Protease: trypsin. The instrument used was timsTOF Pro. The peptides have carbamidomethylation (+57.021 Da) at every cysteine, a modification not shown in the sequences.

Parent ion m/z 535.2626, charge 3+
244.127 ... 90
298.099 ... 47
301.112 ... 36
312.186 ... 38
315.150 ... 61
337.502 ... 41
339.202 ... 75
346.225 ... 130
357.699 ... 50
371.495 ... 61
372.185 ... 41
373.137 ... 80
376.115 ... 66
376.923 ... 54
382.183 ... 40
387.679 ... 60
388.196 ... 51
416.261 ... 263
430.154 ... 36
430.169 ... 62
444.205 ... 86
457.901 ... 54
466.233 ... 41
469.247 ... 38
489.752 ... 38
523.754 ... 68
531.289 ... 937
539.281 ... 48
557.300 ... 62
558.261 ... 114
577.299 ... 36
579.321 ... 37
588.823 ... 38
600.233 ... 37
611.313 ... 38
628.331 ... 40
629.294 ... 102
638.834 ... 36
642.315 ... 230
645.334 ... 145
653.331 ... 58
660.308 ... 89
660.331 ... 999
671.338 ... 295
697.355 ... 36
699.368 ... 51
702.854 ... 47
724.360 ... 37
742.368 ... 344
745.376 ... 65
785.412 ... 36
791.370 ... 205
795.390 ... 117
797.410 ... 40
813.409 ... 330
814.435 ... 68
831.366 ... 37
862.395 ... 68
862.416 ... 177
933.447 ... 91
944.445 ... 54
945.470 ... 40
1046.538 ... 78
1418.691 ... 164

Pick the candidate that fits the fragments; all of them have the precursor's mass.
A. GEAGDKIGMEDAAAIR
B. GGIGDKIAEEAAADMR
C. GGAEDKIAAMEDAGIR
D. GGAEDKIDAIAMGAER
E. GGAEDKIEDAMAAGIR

(C)
A count of matched b and y ions gives 7 for A, 2 for B, 16 for C, 8 for D and 9 for E.

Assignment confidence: very high, 99%
Matched peaks: y4 (416.261) | y5 (531.289) | y6 (660.331) | y7 (791.370) | y8 (862.416) | y9 (933.447) | y10 (1046.538) | y12 2+ (645.334) | y13 (1418.691) | y14 2+ (745.376) | b5 (430.154) | b6 (558.261) | b7 (671.338) | b8 (742.368) | b9 (813.409) | b10 (944.445) | y6-H2O (642.315) | y7-NH3 2+ (387.679) | b7-H2O (653.331) | b8-H2O (724.360) | b9-H2O (795.390) | a9 (785.412) | DK internal (244.127) | GAED internal (373.137) | MED internal (376.115)